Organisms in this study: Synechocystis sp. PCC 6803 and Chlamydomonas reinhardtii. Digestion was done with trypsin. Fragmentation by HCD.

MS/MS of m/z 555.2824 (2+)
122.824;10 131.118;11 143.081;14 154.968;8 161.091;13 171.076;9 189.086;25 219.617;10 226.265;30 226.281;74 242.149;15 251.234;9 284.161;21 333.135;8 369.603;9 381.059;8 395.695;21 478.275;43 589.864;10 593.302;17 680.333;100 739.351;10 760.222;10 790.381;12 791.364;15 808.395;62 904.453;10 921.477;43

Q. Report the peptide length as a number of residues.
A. 10 residues long.

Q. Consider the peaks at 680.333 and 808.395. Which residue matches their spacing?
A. Gap 128.062: glutamine (Q), residue mass 128.059.

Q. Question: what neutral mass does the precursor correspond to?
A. Applying (m/z − 1.00728) × 2 yields 1108.550 Da.

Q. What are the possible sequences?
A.
- STLQSDGVFR	0.99

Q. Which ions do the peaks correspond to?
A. 161.091 (a2), 171.076 (b2-H2O), 189.086 (b2), 242.149 (internal LQ), 284.161 (b3-H2O), 395.695 (y7-H2O++), 478.275 (y4), 593.302 (y5), 680.333 (y6), 790.381 (y7-H2O), 791.364 (y7-NH3), 808.395 (y7), 904.453 (y8-NH3), 921.477 (y8)

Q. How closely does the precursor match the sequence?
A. Calculated m/z 555.2829 implies an error of -0.9 ppm.